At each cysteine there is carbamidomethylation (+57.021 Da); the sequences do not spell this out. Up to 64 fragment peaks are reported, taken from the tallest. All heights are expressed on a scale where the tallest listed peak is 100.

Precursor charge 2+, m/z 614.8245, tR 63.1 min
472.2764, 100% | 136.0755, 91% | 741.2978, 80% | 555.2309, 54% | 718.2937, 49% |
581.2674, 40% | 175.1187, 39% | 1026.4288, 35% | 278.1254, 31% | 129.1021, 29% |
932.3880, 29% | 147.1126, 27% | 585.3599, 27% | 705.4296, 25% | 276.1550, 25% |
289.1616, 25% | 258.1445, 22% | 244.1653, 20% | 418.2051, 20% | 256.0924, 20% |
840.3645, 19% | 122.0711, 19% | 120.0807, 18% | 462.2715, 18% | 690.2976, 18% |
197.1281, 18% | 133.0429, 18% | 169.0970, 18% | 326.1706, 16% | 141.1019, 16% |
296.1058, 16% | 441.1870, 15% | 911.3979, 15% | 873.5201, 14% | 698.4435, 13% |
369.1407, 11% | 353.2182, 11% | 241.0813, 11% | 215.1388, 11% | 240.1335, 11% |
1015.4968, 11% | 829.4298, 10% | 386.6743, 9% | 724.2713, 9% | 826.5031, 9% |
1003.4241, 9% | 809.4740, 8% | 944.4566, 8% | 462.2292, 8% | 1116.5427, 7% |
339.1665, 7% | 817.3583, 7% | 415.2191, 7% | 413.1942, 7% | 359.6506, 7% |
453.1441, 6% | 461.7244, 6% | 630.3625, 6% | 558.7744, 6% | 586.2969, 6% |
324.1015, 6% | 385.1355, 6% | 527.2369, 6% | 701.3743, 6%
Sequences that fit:
1. GSEEQLLPVEK, probability 99%
Modified residues: none | Calculated mass: 1227.6347 Da | Error: -0.2 ppm | Intensity explained: 24% | Bond coverage: 6 of 10 | Cleavage: one end was not made by the enzyme | Stretches of unproven order: G1-E4, P8-V9
Marked peaks: y1-H2O at 129.1021, y1 at 147.1126, b3-H2O at 256.0924, y2-H2O at 258.1445, y2 at 276.1550, internal PVE at 326.1706, b4-H2O at 385.1355, y4 at 472.2764, y5 at 585.3599, y6 at 698.4435, y7-NH3 at 809.4740, y7 at 826.5031

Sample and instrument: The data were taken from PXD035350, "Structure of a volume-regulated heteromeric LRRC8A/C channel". Organisms in this study: Homo sapiens and Mus musculus. Proteolysis was carried out with trypsin. The experiment used Orbitrap Exploris 480 as its mass spectrometer.